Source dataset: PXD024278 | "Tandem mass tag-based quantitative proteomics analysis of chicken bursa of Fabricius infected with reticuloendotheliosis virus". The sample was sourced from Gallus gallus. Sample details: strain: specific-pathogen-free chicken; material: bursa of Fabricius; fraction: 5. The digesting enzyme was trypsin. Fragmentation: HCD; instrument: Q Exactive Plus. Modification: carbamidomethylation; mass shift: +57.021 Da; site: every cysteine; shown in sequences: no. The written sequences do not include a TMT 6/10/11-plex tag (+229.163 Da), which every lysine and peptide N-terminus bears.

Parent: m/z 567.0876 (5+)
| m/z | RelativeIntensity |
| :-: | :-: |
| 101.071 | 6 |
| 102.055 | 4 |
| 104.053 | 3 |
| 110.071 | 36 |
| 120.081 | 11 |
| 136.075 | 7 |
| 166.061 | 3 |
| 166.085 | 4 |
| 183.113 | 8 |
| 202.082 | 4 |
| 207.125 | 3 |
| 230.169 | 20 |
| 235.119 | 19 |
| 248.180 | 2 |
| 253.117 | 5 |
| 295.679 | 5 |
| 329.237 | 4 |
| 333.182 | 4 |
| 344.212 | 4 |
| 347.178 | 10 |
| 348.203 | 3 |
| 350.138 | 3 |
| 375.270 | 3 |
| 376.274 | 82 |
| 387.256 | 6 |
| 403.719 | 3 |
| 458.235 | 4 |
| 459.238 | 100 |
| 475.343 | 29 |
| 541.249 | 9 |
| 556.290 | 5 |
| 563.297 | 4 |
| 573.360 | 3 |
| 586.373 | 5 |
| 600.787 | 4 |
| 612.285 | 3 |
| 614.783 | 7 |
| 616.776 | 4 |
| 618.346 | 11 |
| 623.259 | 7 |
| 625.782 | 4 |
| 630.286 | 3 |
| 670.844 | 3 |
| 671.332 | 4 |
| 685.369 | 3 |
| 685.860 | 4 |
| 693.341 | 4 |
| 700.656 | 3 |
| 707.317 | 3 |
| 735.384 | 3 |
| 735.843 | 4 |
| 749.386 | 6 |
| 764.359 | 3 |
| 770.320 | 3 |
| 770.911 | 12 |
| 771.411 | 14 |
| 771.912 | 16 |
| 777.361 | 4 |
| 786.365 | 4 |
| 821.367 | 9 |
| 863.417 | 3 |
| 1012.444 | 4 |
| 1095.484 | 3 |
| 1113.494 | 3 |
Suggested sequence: NDPHLCDFIETHYLDEQVK (confidence 99%)
PTMs: only the fixed ones; Formula: C120[13C]8H193N29[15N]2O39S; Precursor error: +0.5 ppm; Protein's organism: Gallus gallus; Measured neutral mass: 2830.402 Da; Order not fixed by the main ion series: C6-D7, H12-D15, E16-Q17
Ion assignments: 459.238: b2; 376.274: y1; 110.071: immonium H; 475.343: y2; 230.169: tag ion; 235.119: int PH; 120.081: immonium F; 347.178: b4 2+; 541.249: b7 2+; 614.783: b8 2+; 136.075: immonium Y; 623.259: int PHLCD; 101.071: immonium Q; 586.373: y3-NH3; 556.290: b3; 344.212: b1; 693.341: b4; 102.055: immonium E; 671.332: b9 2+; 786.365: b11 2+; 777.361: b11-H2O 2+; 735.843: b10 2+; 207.125: int PH-CO; 770.320: int PHLCDF; 403.719: b5 2+; 348.203: int PHL; 700.656: b15 3+